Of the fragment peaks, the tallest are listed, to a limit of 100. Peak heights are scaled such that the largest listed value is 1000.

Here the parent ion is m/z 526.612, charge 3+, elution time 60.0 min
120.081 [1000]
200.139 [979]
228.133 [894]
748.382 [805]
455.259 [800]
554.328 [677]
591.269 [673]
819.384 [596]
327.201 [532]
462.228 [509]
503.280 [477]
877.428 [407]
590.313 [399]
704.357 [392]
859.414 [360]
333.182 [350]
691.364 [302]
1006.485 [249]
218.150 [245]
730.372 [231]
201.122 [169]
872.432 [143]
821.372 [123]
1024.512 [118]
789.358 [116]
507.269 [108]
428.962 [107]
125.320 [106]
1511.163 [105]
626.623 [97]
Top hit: [Carbamidomethyl]-AVVQVFEGTSGIDAK
ID confidence: 0.75
Close rivals: something unlisted - 0.25
Precursor neutral mass: 1576.814 Da
Fragment assignments: 120.081 = immonium F, 200.139 = a2, 201.122 = y2-NH3, 218.150 = y2, 228.133 = b2, 327.201 = b3, 333.182 = y3, 455.259 = b4, 503.280 = y5, 554.328 = b5, 590.313 = y6, 691.364 = y7, 730.372 = y8-H2O, 748.382 = y8, 859.414 = y9-H2O, 877.428 = y9, 1006.485 = y10-H2O, 1024.512 = y10

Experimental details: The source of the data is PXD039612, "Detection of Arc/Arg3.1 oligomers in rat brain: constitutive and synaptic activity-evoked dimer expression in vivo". Origin (species): Rattus norvegicus. Proteins were cut into peptides with trypsin. Fragmentation: HCD; instrument: Orbitrap Exploris 480.